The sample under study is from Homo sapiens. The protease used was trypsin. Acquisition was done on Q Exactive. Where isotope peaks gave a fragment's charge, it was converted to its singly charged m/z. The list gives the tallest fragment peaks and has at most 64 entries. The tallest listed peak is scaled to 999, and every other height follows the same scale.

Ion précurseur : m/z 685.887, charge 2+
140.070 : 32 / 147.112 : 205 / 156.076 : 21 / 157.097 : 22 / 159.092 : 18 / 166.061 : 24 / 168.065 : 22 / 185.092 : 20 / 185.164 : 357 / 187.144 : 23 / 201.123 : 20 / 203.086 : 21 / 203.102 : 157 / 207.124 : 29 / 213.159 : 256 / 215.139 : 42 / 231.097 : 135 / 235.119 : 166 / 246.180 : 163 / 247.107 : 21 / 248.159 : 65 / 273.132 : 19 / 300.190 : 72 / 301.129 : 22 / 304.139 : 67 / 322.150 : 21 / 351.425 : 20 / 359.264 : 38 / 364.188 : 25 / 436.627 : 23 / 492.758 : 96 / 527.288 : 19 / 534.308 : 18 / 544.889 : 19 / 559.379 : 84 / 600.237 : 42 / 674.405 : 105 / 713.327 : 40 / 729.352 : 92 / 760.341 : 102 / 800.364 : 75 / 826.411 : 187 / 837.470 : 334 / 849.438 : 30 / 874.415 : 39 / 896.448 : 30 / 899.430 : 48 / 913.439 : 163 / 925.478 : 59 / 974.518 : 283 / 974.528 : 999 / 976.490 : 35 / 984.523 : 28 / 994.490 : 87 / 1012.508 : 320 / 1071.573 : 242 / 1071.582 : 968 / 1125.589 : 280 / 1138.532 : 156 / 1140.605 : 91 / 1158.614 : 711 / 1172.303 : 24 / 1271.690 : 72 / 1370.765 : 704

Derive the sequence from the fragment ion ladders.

With a charge of 2+, the precursor at m/z 685.887 amounts to 1369.759 Da as a neutral molecule.

y ions: C-terminus first, starting mass water plus a proton (19.018):
y1 147.112: +128.094 = K
y2 246.180: +99.068 = V
y3 359.264: +113.084 = L/I
y5 559.379: +200.115 = tentatively L/I + S, or T + V, order unknown
y6 674.405: +115.026 = D
y7 837.470: +163.065 = Y
y8 974.528: +137.058 = H
y9 1071.582: +97.054 = P
y10 1158.614: +87.032 = S
y11 1271.690: +113.076 = L/I
MH+ - last y ion: 99.08 = V

With a proton (1.007) as the starting point, the b ladder from the N-terminus reads:
b2 213.159: +212.152 = tentatively L/I + V, order unknown
b3 300.190: +87.031 = S
b(n) 899.430: +599.240 = a gap (residues unknown)
b(n) 1012.508: +113.078 = L/I
b(n) 1125.589: +113.081 = L/I
Difference between MH+ less water and the last b ion: 227.17 = tentatively K + V, order unknown

Joining the ladders at b 899.430 and y 559.379: 87.04 = S

With a calculated mass of 1369.761 Da, VISPHYDSLLVK is the matched peptide. The ladders do not distinguish L from I.

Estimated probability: 0.99
Interpreted peaks:
147.112	y1
157.097	int. SP-28
185.092	int. SP
185.164	a2
201.123	int. IS
207.124	int. PH-28
213.159	b2
235.119	int. PH
246.180	y2
273.132	int. HY-28
300.190	b3
301.129	int. HY
304.139	int. SPH-18
322.150	int. SPH
359.264	y3
527.288	y9-18^2
559.379	y5
600.237	int. PHYDS
674.405	y6
713.327	int. PHYDSL
837.470	y7
899.430	b8
974.528	y8
994.490	b9-18
1012.508	b9
1071.582	y9
1125.589	b10
1140.605	y10-18
1158.614	y10
1271.690	y11
1370.765	p